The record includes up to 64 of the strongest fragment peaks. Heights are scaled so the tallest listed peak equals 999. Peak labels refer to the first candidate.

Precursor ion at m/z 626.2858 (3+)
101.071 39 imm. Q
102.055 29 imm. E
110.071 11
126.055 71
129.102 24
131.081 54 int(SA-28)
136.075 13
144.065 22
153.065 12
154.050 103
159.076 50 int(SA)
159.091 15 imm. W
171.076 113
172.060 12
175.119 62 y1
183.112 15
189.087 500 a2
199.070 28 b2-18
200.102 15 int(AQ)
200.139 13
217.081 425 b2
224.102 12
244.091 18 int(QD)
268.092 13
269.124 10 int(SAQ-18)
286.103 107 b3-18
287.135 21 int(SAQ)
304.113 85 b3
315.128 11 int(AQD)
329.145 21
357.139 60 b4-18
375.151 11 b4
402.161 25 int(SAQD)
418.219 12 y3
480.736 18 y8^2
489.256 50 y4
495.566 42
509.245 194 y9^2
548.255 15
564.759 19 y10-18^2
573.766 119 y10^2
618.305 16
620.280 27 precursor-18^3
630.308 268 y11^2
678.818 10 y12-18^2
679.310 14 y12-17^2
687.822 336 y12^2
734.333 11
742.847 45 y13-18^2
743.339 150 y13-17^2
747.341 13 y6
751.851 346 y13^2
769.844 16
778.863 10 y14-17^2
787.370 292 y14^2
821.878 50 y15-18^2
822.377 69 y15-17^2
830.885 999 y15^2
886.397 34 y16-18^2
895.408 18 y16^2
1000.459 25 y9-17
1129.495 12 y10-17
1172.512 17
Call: SESAQDLEGGREEAGWR (near certain)
PTMs: none
Precursor error: +0.4 ppm
Bonds covered: 13 of 16
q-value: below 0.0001
Taxon: Marchantia polymorpha
Precursor neutral mass: 1875.836 Da
Order not shown by the fragments: G10-R11, G15-W16

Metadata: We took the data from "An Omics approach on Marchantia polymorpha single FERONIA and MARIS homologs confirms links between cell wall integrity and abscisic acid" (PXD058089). The specimen is from Marchantia polymorpha. Sample details: run type: fraction series; material: thallus with rhizoids; pooled conditions: Tak-1, Tak-2, Mpfer-1, Mpmri-1; extract: strong cation exchange fractionation; fraction: SCX fraction 8. For digestion, trypsin was used. How were the spectra acquired? On Q Exactive Plus, using HCD.